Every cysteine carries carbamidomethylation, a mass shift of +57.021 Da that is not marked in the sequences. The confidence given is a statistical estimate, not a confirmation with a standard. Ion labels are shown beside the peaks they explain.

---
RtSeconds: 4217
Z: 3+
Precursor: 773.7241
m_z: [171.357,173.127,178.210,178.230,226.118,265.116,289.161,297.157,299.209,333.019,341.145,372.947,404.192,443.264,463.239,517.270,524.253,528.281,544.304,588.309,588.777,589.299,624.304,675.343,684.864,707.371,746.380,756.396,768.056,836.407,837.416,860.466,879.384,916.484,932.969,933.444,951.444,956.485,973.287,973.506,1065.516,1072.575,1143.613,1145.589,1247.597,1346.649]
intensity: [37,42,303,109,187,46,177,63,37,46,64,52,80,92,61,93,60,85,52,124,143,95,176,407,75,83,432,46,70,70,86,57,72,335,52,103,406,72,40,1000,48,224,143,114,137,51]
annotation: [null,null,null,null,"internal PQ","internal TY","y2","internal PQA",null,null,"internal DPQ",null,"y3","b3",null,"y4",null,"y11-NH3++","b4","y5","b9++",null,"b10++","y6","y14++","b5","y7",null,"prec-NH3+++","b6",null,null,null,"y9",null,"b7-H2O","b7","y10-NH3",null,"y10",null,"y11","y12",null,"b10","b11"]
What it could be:
  K[GG]TVTYEDPQAVGGLASALDNR [0.99]
Mods: a diglycine remnant of ubiquitin on K1 | Elemental formula: C98H159N29O36 | Theoretical neutral mass: 2318.1503 Da | Precursor mass error: +0.1 ppm | Intensity explained: 79% | Cleavages seen: 15 of 20 | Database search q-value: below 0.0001 | Measured neutral mass: 2318.150 Da

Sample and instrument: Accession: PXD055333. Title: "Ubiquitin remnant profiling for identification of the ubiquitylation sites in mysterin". Derived from Homo sapiens. Sample conditions: strain: HEK293T; material: cells; genotype: mysterin RZ finger mutant (H4509A) overexpression; extract: K-ε-GG ubiquitin remnant peptide enrichment. Enzyme: trypsin. The spectra come from Orbitrap Fusion Lumos, and fragmentation was by HCD.